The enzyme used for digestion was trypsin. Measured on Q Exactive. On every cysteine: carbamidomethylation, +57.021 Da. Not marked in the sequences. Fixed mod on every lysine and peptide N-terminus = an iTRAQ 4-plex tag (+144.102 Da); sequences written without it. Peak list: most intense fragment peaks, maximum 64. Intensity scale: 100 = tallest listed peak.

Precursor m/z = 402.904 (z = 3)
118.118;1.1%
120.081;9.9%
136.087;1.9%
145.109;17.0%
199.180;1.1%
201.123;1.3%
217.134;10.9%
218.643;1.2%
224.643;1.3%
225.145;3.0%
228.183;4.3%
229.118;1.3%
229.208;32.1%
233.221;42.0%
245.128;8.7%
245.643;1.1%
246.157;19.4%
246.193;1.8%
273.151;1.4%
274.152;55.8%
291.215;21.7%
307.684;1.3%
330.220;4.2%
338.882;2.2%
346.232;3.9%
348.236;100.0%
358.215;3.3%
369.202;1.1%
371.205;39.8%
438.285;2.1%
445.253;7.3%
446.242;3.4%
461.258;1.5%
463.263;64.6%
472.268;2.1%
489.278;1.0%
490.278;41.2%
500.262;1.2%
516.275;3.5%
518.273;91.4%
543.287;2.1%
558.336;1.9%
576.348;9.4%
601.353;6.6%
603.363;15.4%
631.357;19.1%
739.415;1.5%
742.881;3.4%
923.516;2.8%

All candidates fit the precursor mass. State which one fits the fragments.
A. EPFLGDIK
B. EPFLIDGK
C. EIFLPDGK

It is B, EPFLIDGK. b and y ions matched: 6 for A, 8 for B and 4 for C.

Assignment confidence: confident
Assignments:
  348.236 y2
  518.273 b3
  463.263 y3
  274.152 b1
  490.278 a3
  371.205 b2
  291.215 y1
  246.157 a1
  631.357 b4
  145.109 cleaved tag
  603.363 a4
  217.134 internal PF-CO
  120.081 Imm-F
  576.348 y4
  245.128 internal PF
  445.253 y3-H2O
  358.215 internal PFL
  558.336 y4-H2O
  229.118 internal ID
  201.123 internal ID-CO
  500.262 b3-H2O